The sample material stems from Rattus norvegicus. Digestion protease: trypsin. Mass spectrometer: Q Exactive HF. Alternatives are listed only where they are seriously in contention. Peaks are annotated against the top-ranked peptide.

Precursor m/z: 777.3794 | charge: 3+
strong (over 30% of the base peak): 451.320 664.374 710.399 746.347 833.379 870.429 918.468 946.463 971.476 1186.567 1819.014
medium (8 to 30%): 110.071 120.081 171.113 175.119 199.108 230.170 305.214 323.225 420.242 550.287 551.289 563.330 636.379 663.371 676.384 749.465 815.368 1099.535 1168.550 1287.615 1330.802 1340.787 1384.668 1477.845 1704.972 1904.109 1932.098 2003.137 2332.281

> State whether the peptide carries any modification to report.
Yes, modified as follows: carbamidomethylation on C14.

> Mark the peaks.
ion	m/z
b8	946.46
a8	918.47
b7	833.38
y7	971.48
y6	870.43
b6	746.35
y9	1186.57
y5	710.40
y8	1099.54
y4	563.33
b7-H2O	815.37
y11	1384.67
y1	175.12
imm. F	120.08
y10	1287.62
internal-PT-CO	171.11
y9-H2O	1168.55
internal-PT	199.11

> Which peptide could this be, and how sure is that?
{"VDRPYDSLPTSQTC[Carbamidomethyl]FFQLR": "99%"}

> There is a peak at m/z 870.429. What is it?
The ion at m/z 870.429 is y6, corresponding to the last 6 residues (CFFQLR), charge 1+.